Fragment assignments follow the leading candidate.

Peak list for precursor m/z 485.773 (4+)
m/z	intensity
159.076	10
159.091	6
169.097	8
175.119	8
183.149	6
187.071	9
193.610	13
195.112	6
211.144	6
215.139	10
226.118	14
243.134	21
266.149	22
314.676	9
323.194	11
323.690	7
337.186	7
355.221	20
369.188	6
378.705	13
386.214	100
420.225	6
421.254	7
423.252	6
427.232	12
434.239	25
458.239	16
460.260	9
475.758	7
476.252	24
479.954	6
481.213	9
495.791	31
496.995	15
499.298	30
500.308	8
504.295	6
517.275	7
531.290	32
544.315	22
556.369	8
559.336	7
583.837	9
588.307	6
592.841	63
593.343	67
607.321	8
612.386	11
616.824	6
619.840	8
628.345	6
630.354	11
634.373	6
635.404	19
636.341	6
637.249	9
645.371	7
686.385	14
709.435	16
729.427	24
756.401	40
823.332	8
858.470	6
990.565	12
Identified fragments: 169.097 b2, 175.119 y1, 183.149 int(PL-CO), 193.610 y3²⁺, 195.112 int(PP), 211.144 int(PL), 226.118 int(PQ), 266.149 int(PAP), 337.186 b4, 355.221 y6²⁺, 369.188 y3-NH3, 386.214 y3, 420.225 int(PPPQ), 434.239 b5, 476.252 int(PPPPS), 495.791 y9²⁺, 499.298 y4, 517.275 int(PPPPQ), 531.290 b6, 544.315 y10²⁺, 583.837 y11-H2O²⁺, 592.841 y11²⁺, 593.343 y11²⁺ isotope, 612.386 y5, 628.345 b7, 709.435 y6, 756.401 b8, 990.565 y9
Hits:
  APAPPPPQPPPPSPLIPNR (almost certain)
Mods: none | Formula: C91H142N24O23 | Source protein: Protein cordon-bleu (COBL, O75128) | Location: 335-353 | Species: Homo sapiens | Neutral mass: 1939.063 Da | Stretches of unproven order: A1-P2, A3-P4, P11-S13, P17-N18

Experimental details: Sampled organism(s): Homo sapiens. enzyme=trypsin. Fragmentation method: HCD.